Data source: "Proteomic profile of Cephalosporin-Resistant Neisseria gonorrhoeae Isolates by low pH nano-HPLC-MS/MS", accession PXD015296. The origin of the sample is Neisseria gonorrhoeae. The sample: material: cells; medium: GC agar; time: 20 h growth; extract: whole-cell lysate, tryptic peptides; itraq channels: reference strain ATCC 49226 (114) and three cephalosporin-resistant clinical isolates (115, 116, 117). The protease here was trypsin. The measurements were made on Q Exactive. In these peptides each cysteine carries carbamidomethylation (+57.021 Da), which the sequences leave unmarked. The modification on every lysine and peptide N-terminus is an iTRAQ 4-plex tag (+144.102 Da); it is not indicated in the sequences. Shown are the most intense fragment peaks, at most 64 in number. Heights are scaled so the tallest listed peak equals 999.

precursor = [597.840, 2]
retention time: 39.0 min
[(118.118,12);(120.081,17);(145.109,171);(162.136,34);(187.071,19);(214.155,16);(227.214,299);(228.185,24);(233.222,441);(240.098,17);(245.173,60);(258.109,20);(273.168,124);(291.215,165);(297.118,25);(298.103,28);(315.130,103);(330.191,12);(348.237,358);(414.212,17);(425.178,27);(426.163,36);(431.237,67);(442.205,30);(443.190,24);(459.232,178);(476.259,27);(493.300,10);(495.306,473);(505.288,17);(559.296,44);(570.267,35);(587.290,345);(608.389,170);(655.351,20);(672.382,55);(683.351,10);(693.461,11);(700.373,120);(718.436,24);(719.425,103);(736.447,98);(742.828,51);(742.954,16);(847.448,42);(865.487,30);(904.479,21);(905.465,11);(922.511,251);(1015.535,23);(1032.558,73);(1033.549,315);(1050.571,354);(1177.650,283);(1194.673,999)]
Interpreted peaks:
1194.673: precursor
495.306: y(3)
348.237: y(2)
587.290: b(4)
922.511: y(7)
459.232: b(3)
145.109: cleaved tag
608.389: y(4)
291.215: y(1)
273.168: b(1)
700.373: b(5)
315.130: int GEQ
719.425: y(5)-NH3
736.447: y(5)
431.237: a(3)
245.173: a(1)
672.382: a(5)
559.296: a(4)
847.448: b(6)
570.267: b(4)-NH3
442.205: b(3)-NH3
865.487: y(6)
297.118: int GEQ-H2O
258.109: int EQ
187.071: int GE
240.098: int EQ-H2O
120.081: imm. F
330.191: b(2)
683.351: b(5)-NH3
Ranked matches: {"QGEQIFGK": 0.99}
Modified residues: only the fixed ones
Monoisotopic mass: 1193.6648 Da
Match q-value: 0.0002
Measured neutral mass: 1193.665 Da
Order not shown by the fragments: none